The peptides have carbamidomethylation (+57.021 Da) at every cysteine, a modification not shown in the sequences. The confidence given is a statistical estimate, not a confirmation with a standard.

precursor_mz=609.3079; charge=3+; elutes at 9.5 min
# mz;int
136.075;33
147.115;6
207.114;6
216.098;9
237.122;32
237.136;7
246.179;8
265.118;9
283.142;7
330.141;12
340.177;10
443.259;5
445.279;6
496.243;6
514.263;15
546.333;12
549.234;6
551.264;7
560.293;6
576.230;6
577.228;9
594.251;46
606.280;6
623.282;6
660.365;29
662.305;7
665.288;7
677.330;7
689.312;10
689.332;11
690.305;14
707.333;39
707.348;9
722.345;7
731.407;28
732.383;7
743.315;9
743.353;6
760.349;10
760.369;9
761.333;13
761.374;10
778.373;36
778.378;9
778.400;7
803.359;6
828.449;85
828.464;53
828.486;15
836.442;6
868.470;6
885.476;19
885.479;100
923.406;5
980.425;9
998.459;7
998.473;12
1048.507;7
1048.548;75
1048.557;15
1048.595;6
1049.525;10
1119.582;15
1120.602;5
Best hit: TYSQNIAYGPANTQAVK
ID confidence: confident, 99%
Modified residues: none
Elemental formula: C80H124N22O27
Calculated mass: 1824.9006 Da
Precursor error: +0.7 ppm
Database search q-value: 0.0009
Measured neutral mass: 1824.902 Da
Ions assigned: 136.075: Imm-Y; 147.115: y1; 216.098: int. SQ; 237.122: a2; 246.179: y2; 265.118: b2; 283.142: int. PAN; 330.141: int. SQN; 445.279: y4; 546.333: y5; 560.293: y11++; 577.228: b5-NH3; 594.251: b5; 660.365: y6; 689.332: b6-H2O; 690.305: b6-NH3; 707.333: b6; 731.407: y7; 760.369: b7-H2O; 761.333: b7-NH3; 778.373: b7; 828.464: y8; 885.479: y9; 998.459: b9; 1048.548: y10; 1119.582: y11

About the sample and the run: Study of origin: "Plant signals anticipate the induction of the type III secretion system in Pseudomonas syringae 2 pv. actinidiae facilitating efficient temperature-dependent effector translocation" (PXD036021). Sampled organism(s): Pseudomonas syringae. Proteolysis was carried out with trypsin. Mass spectrometer: TripleTOF 5600.